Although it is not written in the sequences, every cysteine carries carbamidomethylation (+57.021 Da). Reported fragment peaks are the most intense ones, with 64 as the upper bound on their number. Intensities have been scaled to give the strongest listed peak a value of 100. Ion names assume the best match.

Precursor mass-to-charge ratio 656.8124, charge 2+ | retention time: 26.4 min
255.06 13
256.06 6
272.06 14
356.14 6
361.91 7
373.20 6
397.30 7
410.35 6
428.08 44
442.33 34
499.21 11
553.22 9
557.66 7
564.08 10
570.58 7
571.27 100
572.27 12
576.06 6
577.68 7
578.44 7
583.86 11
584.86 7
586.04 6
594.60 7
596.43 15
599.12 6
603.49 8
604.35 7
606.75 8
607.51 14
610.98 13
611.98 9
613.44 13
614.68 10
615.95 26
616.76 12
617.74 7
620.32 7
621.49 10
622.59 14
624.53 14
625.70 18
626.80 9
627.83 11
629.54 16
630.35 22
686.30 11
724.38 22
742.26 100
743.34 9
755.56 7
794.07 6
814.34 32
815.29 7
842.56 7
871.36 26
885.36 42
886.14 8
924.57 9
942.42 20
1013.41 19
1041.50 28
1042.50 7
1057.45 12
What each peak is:
- y2-NH3+, 255.06
- y2+, 272.06
- b4+, 428.08
- y4+, 442.33
- b5+, 499.21
- y5-H2O+, 553.22
- y5+, 571.27
- y5+ M+1, 572.27
- y12++, 607.51
- y6+, 686.30
- b8-H2O+, 724.38
- b8+, 742.26
- b8+ M+1, 743.34
- y8+, 814.34
- y8+ M+1, 815.29
- b9+, 871.36
- y9+, 885.36
- b10+, 942.42
- b11+, 1041.50
- b11+ M+1, 1042.50
- y11+, 1057.45
Likeliest peptide: (fo)-ARGDAGADEAVPR
How sure: 80%

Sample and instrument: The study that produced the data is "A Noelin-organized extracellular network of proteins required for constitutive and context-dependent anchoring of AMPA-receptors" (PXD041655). Species listed for the study: Mus musculus and Rattus norvegicus. For digestion, trypsin was used. Method used for fragmentation: CID. Expect fragment mass errors of up to 0.5 m/z.